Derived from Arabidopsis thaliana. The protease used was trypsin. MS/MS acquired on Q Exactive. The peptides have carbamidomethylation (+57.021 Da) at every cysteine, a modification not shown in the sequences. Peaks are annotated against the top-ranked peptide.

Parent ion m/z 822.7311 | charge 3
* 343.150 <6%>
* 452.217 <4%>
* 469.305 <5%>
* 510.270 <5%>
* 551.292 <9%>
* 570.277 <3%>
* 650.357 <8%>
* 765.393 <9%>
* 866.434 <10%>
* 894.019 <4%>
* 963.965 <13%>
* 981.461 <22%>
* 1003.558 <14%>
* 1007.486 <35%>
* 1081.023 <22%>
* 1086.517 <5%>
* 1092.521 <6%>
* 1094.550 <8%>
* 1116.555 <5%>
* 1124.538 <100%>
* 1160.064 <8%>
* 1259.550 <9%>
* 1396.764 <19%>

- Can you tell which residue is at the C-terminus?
  That is arginine (R).

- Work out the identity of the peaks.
  452.217 → y3
551.292 → y4
650.357 → y5
765.393 → y6
866.434 → y7
1094.550 → y9
963.965 → y16^2
1007.486 → y17^2
1081.023 → y18^2
1124.538 → y19^2
1160.064 → y20^2
981.461 → b9
1259.550 → b11

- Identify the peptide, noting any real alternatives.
  FASFSMGRPDYLLDTDVVYNR - firm, 99%

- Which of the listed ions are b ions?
  b9 and b11.